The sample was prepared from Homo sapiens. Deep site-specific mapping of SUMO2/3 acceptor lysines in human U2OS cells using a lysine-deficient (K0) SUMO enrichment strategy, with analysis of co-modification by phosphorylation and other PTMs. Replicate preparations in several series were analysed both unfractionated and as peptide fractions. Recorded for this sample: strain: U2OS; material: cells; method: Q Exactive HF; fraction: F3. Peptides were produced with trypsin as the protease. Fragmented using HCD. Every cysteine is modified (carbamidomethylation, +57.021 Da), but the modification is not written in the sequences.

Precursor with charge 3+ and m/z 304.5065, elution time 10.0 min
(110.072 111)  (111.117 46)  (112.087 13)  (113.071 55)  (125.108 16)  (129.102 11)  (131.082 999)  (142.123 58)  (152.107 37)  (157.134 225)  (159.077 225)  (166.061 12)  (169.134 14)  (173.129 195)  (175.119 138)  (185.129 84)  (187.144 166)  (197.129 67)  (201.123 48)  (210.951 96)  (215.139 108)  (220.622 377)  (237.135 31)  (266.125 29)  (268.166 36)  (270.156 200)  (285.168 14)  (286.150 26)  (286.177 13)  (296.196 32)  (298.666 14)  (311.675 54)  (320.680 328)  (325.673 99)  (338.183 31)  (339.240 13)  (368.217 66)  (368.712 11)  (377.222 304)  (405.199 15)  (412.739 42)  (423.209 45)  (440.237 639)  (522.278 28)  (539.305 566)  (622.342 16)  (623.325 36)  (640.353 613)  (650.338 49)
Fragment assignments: 175.119 (y1 +R); 440.237 (y3 +HQ); 220.622 (y3 2+); 539.305 (y4 +V); 270.156 (y4 2+); 640.353 (y5 +T); 320.680 (y5 2+); 377.222 (y6 2+ +L); 412.739 (y7 2+ +A); 159.077 (b2 +SA); 285.168 (y2-H2O); 286.150 (y2-NH3); 423.209 (y3-NH3); 522.278 (y4-NH3); 622.342 (y5-H2O); 623.325 (y5-NH3); 311.675 (y5-H2O 2+); 368.217 (y6-H2O 2+); 368.712 (y6-NH3 2+); 131.082 (a2); 157.134 (int(AL-CO)); 173.129 (int(TV-CO)); 185.129 (int(AL)); 187.144 (int(LT-CO)); 197.129 (int(LT-H2O)); 201.123 (int(TV)); 215.139 (int(LT)); 237.135 (int(VH)); 266.125 (int(HQ)); 268.166 (int(ALT-H2O)); 286.177 (int(ALT)); 338.183 (int(TVH)); 110.072 (Imm-H); 112.087 (Imm-R-NH3)
Rank 1: SALTVHQR
Probability: 80%
Alternative assignments: GTLTVHQR (prob. 20%)
Observed mass: 910.498 Da